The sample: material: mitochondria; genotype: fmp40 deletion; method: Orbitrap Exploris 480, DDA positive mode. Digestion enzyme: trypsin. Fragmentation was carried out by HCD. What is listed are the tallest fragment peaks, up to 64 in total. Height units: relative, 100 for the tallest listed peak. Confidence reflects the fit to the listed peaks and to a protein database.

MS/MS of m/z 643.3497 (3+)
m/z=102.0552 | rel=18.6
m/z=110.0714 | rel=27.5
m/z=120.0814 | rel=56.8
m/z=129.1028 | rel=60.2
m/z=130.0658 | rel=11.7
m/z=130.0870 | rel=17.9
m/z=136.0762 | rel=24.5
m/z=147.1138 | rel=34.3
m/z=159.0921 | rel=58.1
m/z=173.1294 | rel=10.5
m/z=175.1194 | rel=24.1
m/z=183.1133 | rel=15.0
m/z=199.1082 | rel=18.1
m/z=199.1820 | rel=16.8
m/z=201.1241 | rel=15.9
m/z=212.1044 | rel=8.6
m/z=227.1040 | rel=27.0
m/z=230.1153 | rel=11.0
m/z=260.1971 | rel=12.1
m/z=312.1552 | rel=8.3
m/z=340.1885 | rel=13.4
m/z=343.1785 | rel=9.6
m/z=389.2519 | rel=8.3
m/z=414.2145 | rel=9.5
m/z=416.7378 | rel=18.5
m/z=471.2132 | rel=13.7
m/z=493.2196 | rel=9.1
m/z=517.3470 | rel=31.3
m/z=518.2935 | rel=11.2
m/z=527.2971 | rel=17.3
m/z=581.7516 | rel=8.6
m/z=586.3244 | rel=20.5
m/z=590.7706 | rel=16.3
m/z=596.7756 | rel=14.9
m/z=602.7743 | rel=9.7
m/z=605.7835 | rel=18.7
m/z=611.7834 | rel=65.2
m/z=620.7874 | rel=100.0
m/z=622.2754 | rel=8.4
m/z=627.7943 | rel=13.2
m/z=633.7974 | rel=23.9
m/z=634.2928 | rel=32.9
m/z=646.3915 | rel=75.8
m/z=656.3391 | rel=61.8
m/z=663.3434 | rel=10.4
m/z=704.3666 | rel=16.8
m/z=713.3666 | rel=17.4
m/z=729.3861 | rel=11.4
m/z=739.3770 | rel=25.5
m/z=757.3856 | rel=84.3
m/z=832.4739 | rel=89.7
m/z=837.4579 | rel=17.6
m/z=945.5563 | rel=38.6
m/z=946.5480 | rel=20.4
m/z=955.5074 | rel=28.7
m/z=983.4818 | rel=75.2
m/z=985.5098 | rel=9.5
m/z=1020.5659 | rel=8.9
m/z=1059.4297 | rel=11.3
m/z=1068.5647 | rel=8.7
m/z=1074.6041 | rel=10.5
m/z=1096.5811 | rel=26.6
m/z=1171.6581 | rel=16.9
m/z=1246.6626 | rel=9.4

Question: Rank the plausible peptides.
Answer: RQELETPELWETLRK 0.99

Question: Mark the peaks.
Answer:
immonium E 102.0552
y1-H2O 129.1028
y1-NH3 130.0870
y1 147.1138
immonium W 159.0921
internal TP 199.1082
internal PE 227.1040
internal PEL 340.1885
b3 414.2145
y6++ 416.7378
y4 517.3470
b4 527.2971
y9++ 586.3244
y5 646.3915
b5 656.3391
b6-H2O 739.3770
b6 757.3856
y6 832.4739
y7 945.5563
b8 983.4818
y8 1074.6041
b9 1096.5811
y9 1171.6581

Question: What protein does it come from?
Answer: ATP-dependent RNA helicase MRH4, mitochondrial (MRH4, P53166), residues 184 to 198.

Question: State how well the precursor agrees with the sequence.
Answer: By calculation the m/z is 643.3461, which means an error of +5.7 ppm.